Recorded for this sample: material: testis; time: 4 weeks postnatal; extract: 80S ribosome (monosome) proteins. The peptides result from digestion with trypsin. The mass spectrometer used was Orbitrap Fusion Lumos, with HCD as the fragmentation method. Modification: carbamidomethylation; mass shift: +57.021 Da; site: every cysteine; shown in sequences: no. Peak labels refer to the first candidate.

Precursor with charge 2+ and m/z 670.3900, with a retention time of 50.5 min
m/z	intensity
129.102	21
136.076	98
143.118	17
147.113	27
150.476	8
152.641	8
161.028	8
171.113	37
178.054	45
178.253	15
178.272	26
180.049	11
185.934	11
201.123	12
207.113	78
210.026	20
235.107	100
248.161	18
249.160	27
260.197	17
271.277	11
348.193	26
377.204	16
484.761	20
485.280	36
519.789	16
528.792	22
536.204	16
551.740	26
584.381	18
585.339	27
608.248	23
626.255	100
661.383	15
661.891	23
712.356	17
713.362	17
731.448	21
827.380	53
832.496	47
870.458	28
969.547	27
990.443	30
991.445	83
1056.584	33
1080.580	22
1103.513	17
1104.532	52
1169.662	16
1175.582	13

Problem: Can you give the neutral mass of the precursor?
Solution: 1338.765 Da. Working: subtract the proton mass 1.00728 from the m/z, then multiply by 2.

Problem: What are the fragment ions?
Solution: 147.113 -> y1 +K, 260.197 -> y2 +L, 584.381 -> y6, 731.448 -> y7 +F, 832.496 -> y8 +T, 969.547 -> y9 +H, 485.280 -> y9(2+), 1056.584 -> y10 +S, 528.792 -> y10(2+), 1169.662 -> y11 +L, 585.339 -> y11(2+), 171.113 -> b2 +AV, 870.458 -> b9, 1080.580 -> b11 +PL, 129.102 -> y1-H2O, 519.789 -> y10-H2O(2+), 143.118 -> a2, 661.383 -> precursor-H2O(2+)

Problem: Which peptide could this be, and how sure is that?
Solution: AVLSHTFGGPLLK
Estimated confidence: 99%
Probably mixed in: YALYDATYETK [z=2] - 235.107 -> b2, 248.161 -> y2, 348.193 -> b3, 377.204 -> y3, 712.356 -> y6, 827.380 -> y7, 990.443 -> y8